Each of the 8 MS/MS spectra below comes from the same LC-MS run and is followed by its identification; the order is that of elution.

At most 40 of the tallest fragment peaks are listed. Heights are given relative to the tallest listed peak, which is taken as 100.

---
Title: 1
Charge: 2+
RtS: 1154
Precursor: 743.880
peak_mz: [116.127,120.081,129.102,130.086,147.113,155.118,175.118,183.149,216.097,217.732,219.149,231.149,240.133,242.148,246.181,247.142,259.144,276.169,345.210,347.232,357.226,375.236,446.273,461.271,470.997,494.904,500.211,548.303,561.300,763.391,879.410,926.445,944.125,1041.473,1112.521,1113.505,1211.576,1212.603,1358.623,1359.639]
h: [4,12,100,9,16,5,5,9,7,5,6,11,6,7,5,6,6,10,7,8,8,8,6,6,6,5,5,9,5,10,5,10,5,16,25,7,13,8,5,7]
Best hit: KFVADYSQSNTVK (confident, 99%)
Protein match: Solute carrier family 25 member 44 (Slc25a44, Q8BGF9)
Assigned peaks: imm(F) at 120.081, y1-18 at 129.102, y1-17 at 130.086, y1 at 147.113, int(SQ) at 216.097, int(FV-28) at 219.149, y2 at 246.181, int(FV) at 247.142, b2-17 at 259.144, b2 at 276.169, y3 at 347.232, b3-18 at 357.226, b3 at 375.236, b4 at 446.273, y4 at 461.271, y5 at 548.303, b5 at 561.300, y7 at 763.391, y8 at 926.445, y9 at 1041.473, y10 at 1112.521, y11 at 1211.576

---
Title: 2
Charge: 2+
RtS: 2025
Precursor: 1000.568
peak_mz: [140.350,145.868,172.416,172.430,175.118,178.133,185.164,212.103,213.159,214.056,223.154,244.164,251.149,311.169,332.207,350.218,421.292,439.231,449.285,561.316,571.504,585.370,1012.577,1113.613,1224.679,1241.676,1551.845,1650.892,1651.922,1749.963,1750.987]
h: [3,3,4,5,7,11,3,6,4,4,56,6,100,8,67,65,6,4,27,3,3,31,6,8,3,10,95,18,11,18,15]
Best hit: HLVVPNVQTGQLEPLLSR (probable, 90%)
Protein match: Proline dehydrogenase 1, mitochondrial (Prodh, Q9WU79)
Assigned peaks: y1 at 175.118, int(LV-28) at 185.164, int(PN) at 212.103, int(LV) at 213.159, a2 at 223.154, b2 at 251.149, int(VPN) at 311.169, b3-18 at 332.207, b3 at 350.218, a4 at 421.292, int(PNVQ) at 439.231, b4 at 449.285, y5 at 585.370, y9 at 1012.577, y10 at 1113.613, y11 at 1241.676, y14 at 1551.845

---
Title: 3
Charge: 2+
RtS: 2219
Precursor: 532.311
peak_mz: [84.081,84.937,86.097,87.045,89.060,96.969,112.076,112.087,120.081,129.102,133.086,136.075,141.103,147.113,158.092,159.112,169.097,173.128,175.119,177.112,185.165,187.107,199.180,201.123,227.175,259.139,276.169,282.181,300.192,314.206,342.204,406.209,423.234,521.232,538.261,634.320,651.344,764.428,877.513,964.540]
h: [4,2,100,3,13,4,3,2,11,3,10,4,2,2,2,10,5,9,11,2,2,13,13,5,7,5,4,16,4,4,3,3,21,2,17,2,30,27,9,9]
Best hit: VSILLDFTR (confident, 99%)
Protein match: CDP-diacylglycerol--glycerol-3-phosphate 3-phosphatidyltransferase, mitochondrial (Pgs1, Q8BHF7)
Assigned peaks: imm(L/I) at 86.097, imm(R-17) at 112.087, imm(F) at 120.081, y1-17 at 158.092, a2 at 159.112, b2-18 at 169.097, int(SI-28) at 173.128, y1 at 175.119, b2 at 187.107, int(IL-28) at 199.180, int(SI) at 201.123, int(IL) at 227.175, y2-17 at 259.139, y2 at 276.169, b3-18 at 282.181, b3 at 300.192, int(SIL) at 314.206, int(LLD) at 342.204, y3-17 at 406.209, y3 at 423.234, y4-17 at 521.232, y4 at 538.261, y5-17 at 634.320, y5 at 651.344, y6 at 764.428, y7 at 877.513, y8 at 964.540

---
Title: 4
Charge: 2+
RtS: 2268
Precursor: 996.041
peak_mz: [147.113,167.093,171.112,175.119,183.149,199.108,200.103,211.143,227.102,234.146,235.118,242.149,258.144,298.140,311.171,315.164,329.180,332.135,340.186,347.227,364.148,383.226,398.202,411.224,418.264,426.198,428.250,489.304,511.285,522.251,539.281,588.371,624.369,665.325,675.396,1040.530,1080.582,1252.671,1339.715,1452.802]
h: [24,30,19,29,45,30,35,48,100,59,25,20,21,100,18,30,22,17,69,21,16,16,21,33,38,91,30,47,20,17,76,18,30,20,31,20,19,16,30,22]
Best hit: LPEAQLSTAEYISVAALSK (confident, 99%)
Protein match: Solute carrier family 25 member 32 (Slc25a32, Q8BMG8)
Assigned peaks: y1 at 147.113, int(VA) at 171.112, a2 at 183.149, int(PE-28) at 199.108, int(AQ) at 200.103, b2 at 211.143, int(PE) at 227.102, y2 at 234.146, int(QL) at 242.149, int(SVA) at 258.144, int(PEA) at 298.140, int(QLS-18) at 311.171, int(QLS) at 329.180, b3 at 340.186, y3 at 347.227, int(AEY) at 364.148, a4 at 383.226, b4 at 411.224, y4 at 418.264, int(PEAQ) at 426.198, y5 at 489.304, a5 at 511.285, b5-17 at 522.251, b5 at 539.281, y6 at 588.371, y7 at 675.396, b10 at 1040.530, y10 at 1080.582, y12 at 1252.671, y13 at 1339.715, y14 at 1452.802

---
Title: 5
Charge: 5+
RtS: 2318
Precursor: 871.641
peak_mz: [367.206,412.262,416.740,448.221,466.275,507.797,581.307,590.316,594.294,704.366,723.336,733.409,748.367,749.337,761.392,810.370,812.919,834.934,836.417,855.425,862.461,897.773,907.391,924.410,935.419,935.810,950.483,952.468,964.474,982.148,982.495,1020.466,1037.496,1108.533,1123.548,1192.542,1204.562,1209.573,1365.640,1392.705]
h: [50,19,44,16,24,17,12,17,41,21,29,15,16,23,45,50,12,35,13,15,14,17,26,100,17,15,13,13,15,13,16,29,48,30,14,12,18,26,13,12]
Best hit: RAALPSHVVTM[Oxidation]LDNFPTNLHPM[Oxidation]SQLSAAITALNSESNFAR (probable, 90%)
Protein match: Citrate synthase, mitochondrial (Cs, Q9CZU6)
Assigned peaks: b7(2+) at 367.206, b4 at 412.262, b8(2+) at 416.740, b9(2+) at 466.275, b10-18(2+) at 507.797, b11-18(2+) at 581.307, b11(2+) at 590.316, y5 at 594.294, b13(2+) at 704.366, y6 at 723.336, b7 at 733.409, b14(2+) at 761.392, y7 at 810.370, b15(2+) at 834.934, y8-17 at 907.391, y8 at 924.410, y9-17 at 1020.466, y9 at 1037.496, y10 at 1108.533, y11-17 at 1192.542, y11 at 1209.573
Probably mixed in: LHGGTPANFLDVGGGATVQQVTEAFK (3+, m/z 872.11): b8 at 748.367, y8 at 950.483, b11 at 1123.548, y14 at 1392.705

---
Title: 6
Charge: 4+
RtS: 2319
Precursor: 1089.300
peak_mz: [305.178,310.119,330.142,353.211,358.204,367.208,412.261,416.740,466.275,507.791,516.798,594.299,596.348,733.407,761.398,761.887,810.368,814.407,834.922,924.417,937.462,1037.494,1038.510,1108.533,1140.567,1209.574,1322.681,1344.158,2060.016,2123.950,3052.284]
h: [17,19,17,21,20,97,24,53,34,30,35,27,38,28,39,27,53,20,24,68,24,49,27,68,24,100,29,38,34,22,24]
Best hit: RAALPSHVVTM[Oxidation]LDNFPTNLHPM[Oxidation]SQLSAAITALNSESNFAR (probable, 90%)
Protein match: Citrate synthase, mitochondrial (Cs, Q9CZU6)
Assigned peaks: b7-18(2+) at 358.204, b7(2+) at 367.208, b4 at 412.261, b8(2+) at 416.740, b9(2+) at 466.275, b10-18(2+) at 507.791, b10(2+) at 516.798, y5 at 594.299, b6 at 596.348, b7 at 733.407, b14(2+) at 761.398, y7 at 810.368, b15(2+) at 834.922, y8 at 924.417, y9 at 1037.494, y10 at 1108.533, y11 at 1209.574, y12 at 1322.681

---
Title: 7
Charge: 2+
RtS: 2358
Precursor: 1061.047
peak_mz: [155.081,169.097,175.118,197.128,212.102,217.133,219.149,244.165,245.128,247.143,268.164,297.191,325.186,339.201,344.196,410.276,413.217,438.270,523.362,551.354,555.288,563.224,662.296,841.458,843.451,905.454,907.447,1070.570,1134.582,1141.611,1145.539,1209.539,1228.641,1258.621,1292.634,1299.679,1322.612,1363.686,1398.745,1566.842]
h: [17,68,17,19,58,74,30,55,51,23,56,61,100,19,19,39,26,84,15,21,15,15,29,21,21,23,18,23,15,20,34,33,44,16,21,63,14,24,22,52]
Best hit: FVPFPAVASANIC[Carbamidomethyl]NVVLM[Oxidation]R (probable, 85%)
Protein match: Sideroflexin-5 (Sfxn5, Q925N0)
Assigned peaks: y1 at 175.118, a2 at 219.149, b2 at 247.143, b3 at 344.196, y7-64 at 843.451, y7 at 907.447, y9-64 at 1070.570, y9 at 1134.582, y10-64 at 1141.611, y11-64 at 1228.641, y11 at 1292.634, y12-64 at 1299.679, y12 at 1363.686, y13-64 at 1398.745, y15-64 at 1566.842

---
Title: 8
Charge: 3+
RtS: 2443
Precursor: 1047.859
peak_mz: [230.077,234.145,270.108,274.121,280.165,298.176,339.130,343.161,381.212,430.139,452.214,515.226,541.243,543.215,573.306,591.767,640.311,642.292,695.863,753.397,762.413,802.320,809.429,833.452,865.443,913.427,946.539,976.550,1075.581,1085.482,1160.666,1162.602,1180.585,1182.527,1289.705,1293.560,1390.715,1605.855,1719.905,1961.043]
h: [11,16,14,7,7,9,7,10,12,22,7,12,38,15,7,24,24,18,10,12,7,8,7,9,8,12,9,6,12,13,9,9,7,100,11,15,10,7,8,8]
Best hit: LTPISVLDHALESLDNLQPGDC[Carbamidomethyl]IVC[Carbamidomethyl]FSK (probable, 90%)
Protein match: ATP-dependent RNA helicase SUPV3L1, mitochondrial (Supv3l1, Q80YD1)
Assigned peaks: int(DN) at 230.077, y2 at 234.145, int(PGD) at 270.108, int(C[Carbamidomethyl]I) at 274.121, int(PIS-18) at 280.165, int(PIS) at 298.176, int(LDN) at 343.161, y3 at 381.212, int(PGDC[Carbamidomethyl]) at 430.139, y4 at 541.243, y10(2+) at 591.767, y5 at 640.311, int(PGDC[Carbamidomethyl]IV) at 642.292, y6 at 753.397, y7 at 913.427, b9 at 976.550, y9 at 1085.482, b11 at 1160.666, y10 at 1182.527, b12 at 1289.705, y11-17 at 1293.560

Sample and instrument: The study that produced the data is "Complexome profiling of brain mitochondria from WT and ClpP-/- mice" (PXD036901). Sample species: Mus musculus. Recorded for this sample: run type: fraction series; material: brain mitochondria; genotype: Clpp knockout; extract: digitonin-solubilised mitochondrial complexes. Enzyme used for proteolysis: trypsin. Spectra were acquired by HCD fragmentation; the instrument was Q Exactive.